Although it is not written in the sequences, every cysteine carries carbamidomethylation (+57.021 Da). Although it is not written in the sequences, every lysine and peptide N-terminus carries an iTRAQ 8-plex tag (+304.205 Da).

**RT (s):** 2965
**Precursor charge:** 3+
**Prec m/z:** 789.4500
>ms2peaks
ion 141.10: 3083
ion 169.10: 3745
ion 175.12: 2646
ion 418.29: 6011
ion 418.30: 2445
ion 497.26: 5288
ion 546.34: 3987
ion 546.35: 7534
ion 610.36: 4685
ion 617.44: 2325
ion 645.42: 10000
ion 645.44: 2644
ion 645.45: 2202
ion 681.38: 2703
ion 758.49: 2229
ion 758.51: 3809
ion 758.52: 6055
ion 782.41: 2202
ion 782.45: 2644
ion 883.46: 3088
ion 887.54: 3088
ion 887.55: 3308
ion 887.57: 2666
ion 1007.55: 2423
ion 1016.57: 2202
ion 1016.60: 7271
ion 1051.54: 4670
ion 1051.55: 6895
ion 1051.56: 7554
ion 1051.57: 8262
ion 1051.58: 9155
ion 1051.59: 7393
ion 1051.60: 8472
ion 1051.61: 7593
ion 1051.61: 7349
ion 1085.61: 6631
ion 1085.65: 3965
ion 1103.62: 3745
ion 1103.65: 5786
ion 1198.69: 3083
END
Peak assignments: [(175.12, "y1"), (497.26, "y4"), (681.38, "y6"), (782.41, "y7"), (1051.57, "y10"), (418.30, "b1"), (546.35, "b2"), (645.42, "b3"), (758.51, "b4"), (887.55, "b5"), (1016.60, "b6"), (1103.62, "b7"), (1085.61, "b7-H2O"), (1198.69, "b8-H2O"), (617.44, "a3")]
Assignment: IQVLEESLVPATTALGHQR
Confidence: high
Modifications: only the fixed ones; Chemical formula: C97[13C]7H176N29[15N]O32; Monoisotopic mass: 2365.3272 Da; Bonds covered: 12 of 18; Protein's organism: Mus musculus; Observed mass: 2365.328 Da; Order taken from the database: L8-V9, P10-T12, A14-L15, G16-Q18

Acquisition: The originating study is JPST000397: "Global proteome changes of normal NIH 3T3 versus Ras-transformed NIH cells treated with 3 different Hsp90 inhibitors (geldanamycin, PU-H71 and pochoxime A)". This sample is of Mus musculus origin. The sample: material: cultured fibroblast cells; time: 24 h treatment; medium: DMEM with 10% fetal bovine serum; mixed in run: normal NIH-3T3 and Ras-transformed NIH-3T3 cells treated with vehicle (DMSO), geldanamycin, PU-H71 or pochoxime A. Digested with trypsin. Instrument | TripleTOF 5600.